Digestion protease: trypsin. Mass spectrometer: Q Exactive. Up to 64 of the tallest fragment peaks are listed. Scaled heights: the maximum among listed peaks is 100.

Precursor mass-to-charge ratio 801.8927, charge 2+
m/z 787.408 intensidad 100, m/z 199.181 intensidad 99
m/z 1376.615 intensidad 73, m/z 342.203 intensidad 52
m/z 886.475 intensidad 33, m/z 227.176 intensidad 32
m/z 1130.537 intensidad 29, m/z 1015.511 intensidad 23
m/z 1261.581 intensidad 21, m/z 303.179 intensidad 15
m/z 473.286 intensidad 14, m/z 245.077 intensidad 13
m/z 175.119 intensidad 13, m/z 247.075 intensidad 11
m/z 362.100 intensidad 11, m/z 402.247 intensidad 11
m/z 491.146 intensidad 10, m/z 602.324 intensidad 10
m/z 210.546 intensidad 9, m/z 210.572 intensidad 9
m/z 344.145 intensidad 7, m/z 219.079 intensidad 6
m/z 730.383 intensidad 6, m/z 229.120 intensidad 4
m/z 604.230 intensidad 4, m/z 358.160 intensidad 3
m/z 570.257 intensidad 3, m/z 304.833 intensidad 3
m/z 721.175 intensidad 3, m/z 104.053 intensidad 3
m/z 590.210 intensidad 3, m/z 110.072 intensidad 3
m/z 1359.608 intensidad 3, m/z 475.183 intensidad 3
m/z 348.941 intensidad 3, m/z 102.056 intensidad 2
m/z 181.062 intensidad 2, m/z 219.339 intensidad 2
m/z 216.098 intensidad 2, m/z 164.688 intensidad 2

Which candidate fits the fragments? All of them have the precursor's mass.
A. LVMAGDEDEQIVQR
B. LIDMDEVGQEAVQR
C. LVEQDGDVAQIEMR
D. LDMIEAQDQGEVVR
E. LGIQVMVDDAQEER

(B)
Matched b and y fragment ions: 3 for A, 14 for B, 3 for C, 3 for D and 1 for E.

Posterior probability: 99%
Fragment ions: 175.119 is y1, 303.179 is y2, 402.247 is y3, 473.286 is y4, 602.324 is y5, 730.383 is y6, 787.408 is y7, 886.475 is y8, 1015.511 is y9, 1130.537 is y10, 1261.581 is y11, 1376.615 is y12, 227.176 is b2, 342.203 is b3, 570.257 is b5-H2O, 199.181 is a2, 219.079 is internal DM-CO, 229.120 is internal ID, 245.077 is internal DE, 247.075 is internal DM, 344.145 is internal DEV, 362.100 is internal DMD, 475.183 is internal IDMD, 491.146 is internal DMDE, 102.056 is imm. E, 104.053 is imm. M